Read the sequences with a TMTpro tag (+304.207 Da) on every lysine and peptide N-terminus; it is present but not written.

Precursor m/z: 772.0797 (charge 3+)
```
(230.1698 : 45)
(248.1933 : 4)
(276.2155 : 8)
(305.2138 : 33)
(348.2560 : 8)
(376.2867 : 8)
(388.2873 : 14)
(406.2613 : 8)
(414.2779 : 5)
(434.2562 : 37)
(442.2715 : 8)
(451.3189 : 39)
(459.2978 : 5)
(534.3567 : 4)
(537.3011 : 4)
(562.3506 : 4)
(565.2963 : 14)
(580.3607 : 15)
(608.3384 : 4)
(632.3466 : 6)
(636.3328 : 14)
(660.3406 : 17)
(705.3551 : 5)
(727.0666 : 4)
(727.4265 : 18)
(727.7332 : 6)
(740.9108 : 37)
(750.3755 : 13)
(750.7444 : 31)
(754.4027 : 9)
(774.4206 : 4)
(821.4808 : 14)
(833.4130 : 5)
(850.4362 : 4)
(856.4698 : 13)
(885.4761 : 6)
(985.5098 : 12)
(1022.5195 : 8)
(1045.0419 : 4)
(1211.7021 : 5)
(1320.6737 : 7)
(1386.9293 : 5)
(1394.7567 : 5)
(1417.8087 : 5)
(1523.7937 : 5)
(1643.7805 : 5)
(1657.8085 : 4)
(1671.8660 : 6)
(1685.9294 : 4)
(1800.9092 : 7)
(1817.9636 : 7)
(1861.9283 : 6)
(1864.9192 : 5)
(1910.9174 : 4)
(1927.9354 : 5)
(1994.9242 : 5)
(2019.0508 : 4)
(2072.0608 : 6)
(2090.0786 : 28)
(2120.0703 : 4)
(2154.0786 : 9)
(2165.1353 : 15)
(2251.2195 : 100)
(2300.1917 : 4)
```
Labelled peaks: 451.3189 (y(1)) | 580.3607 (y(2)) | 727.4265 (y(3)) | 856.4698 (y(4)) | 985.5098 (y(5)) | 1417.8087 (y(6)) | 434.2562 (b(1)) | 565.2963 (b(2)) | 636.3328 (b(3)) | 750.3755 (b(4)) | 562.3506 (y(2)-H2O) | 774.4206 (y(7)-NH3^2) | 1685.9294 (y(9)-CH4SO) | 833.4130 (b(5)-CH4SO) | 1394.7567 (b(7)-CH4SO) | 1523.7937 (b(8)-CH4SO) | 406.2613 (a(1)) | 537.3011 (a(2)) | 608.3384 (a(3)) | 750.7444 (precursor-CH4SO^3) | 305.2138 (tag ion)
Peptide: EMANM(ox)KEEFEK
Confidence: very high
Chemical formula: C82[13C]21H167N17[15N]6O31S2; Theoretical neutral mass: 2313.2166 Da; Precursor error: +0.3 ppm; Matched intensity: 38%; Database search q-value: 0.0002; Protein: Myosin-1 (Myh1, Q5SX40); Precursor neutral mass: 2313.217 Da

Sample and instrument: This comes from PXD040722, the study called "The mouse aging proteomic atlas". Organism: Mus musculus. Conditions of this sample: strain: C57BL/6J; genotype: wild type; mixed in run: ages 6, 15, 24 and 30 months. Digest: trypsin. Acquired on Orbitrap Fusion Lumos.